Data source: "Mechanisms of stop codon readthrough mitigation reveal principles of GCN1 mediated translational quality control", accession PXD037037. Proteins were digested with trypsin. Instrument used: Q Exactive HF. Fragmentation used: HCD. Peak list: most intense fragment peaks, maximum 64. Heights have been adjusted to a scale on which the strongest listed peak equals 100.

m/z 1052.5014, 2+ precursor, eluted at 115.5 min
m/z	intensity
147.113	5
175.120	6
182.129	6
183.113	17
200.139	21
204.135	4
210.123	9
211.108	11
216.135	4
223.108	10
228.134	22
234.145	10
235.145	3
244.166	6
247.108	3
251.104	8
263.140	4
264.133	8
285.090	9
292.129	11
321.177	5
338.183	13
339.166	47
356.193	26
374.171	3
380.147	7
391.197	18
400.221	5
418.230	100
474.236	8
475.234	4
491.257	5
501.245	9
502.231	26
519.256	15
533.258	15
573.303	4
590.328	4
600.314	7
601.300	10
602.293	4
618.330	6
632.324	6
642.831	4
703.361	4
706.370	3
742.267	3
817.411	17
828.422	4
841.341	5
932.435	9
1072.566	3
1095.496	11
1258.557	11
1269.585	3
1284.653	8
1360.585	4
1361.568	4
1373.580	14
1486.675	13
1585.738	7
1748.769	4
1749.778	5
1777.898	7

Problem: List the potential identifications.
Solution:
- QVQYVIDYYDGGAVDPSSK (prob. 0.99)

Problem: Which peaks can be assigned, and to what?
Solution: y1 = 147.113; a2 = 200.139; b2-H2O = 210.123; b2-NH3 = 211.108; y2-H2O = 216.135; b2 = 228.134; y2 = 234.145; internal-YV-CO = 235.145; internal-YV = 263.140; internal-QY-CO = 264.133; internal-QY = 292.129; y3 = 321.177; b3-H2O = 338.183; b3-NH3 = 339.166; b3 = 356.193; internal-VQY = 391.197; y4-H2O = 400.221; y4 = 418.230; b4-H2O = 501.245; b4-NH3 = 502.231; b4 = 519.256; y5 = 533.258; a5 = 590.328; b5-H2O = 600.314; b5-NH3 = 601.300; b5 = 618.330; y6 = 632.324; y7 = 703.361; y9 = 817.411; b7-H2O = 828.422; y10 = 932.435; y11 = 1095.496; y12 = 1258.557; b10-H2O = 1269.585; y13 = 1373.580; y14 = 1486.675; y15 = 1585.738

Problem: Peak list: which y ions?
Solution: y1, y2, y3, y4, y5, y6, y7, y9, y10, y11, y12, y13, y14 and y15.

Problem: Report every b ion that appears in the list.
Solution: b2, b3, b4 and b5.

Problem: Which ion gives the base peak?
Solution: The peak at m/z 418.230 comes from y4, that is, the last 4 residues (PSSK), charge 1+.

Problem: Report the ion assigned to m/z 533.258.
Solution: Peak at m/z 533.258, assigned y5: the last 5 residues (DPSSK), charge 1+.